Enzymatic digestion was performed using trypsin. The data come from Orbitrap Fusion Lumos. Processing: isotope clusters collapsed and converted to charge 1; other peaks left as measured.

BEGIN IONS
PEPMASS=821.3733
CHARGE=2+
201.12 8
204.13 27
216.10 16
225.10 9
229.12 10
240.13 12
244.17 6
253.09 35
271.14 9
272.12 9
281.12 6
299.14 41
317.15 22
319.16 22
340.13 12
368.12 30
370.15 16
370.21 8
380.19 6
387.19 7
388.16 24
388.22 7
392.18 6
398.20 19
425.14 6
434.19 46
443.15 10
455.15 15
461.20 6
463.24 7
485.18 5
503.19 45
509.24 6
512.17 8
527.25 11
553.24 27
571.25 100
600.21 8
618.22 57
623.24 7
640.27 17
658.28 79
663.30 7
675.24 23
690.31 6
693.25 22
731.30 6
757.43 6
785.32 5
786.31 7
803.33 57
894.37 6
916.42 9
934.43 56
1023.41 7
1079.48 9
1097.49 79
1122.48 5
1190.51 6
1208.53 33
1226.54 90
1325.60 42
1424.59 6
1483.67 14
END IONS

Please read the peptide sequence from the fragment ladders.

The 2+ precursor at m/z 821.3733 corresponds to a neutral mass of 1640.732 Da.

The y-ion series, read from the C-terminus, with a start of 19.018 (water plus a proton):
y2 204.13: +185.11 = maybe G + K; order not shown
y3 319.16: +115.03 = D
y4 434.19: +115.03 = D
y5 571.25: +137.06 = H
y6 658.28: +87.03 = S
y8 934.43: +276.15 = maybe L/I + Y; order not shown
y9 1097.49: +163.06 = Y
y10 1226.54: +129.05 = E
y11 1325.60: +99.06 = V
y13 1483.67: +158.07 = maybe A + S, or G + T; order not shown
Whole peptide (MH+) minus the last y ion: 158.07 = maybe A + S, or G + T; order not shown

b ions in order from the N-terminus, measured from a proton (1.007):
b(n) 216.10: +215.09 = maybe N + T, or Q + S; order not shown
b(n) 317.15: +101.05 = T

The complement of y 1483.67 lies 57.02 from b 216.10: G

Together the steps give [158.07 Da]GTVEY[276.15 Da]SHDD[185.11 Da], with each open stretch written as its mass.

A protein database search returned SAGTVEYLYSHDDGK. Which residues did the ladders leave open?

Gap 158.07 -> SA (158.069)
Gap 276.15 -> LY (276.147)
Gap 185.11 -> GK (185.116)
Total: 1640.732 Da calculated, 1640.732 Da from the precursor.

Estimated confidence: confident
Fragment annotation: 201.12 [internal TV]; 204.13 [y2]; 216.10 [b3]; 225.10 [internal SH]; 229.12 [internal VE]; 253.09 [internal HD]; 299.14 [b4-H2O]; 317.15 [b4]; 319.16 [y3]; 340.13 [internal SHD]; 368.12 [internal HDD]; 370.15 [internal YSH-H2O]; 387.19 [internal GTVE]; 388.16 [internal YSH]; 392.18 [internal VEY]; 398.20 [b5-H2O]; 425.14 [internal HDDG]; 434.19 [y4]; 455.15 [internal SHDD]; 503.19 [internal YSHD]; 527.25 [b6-H2O]; 553.24 [y5-H2O]; 571.25 [y5]; 640.27 [y6-H2O]; 658.28 [y6]; 663.30 [y11++]; 690.31 [b7-H2O]; 803.33 [y7-H2O]; 916.42 [y8-H2O]; 934.43 [y8]; 1079.48 [y9-H2O]; 1097.49 [y9]; 1208.53 [y10-H2O]; 1226.54 [y10]; 1325.60 [y11]; 1483.67 [y13]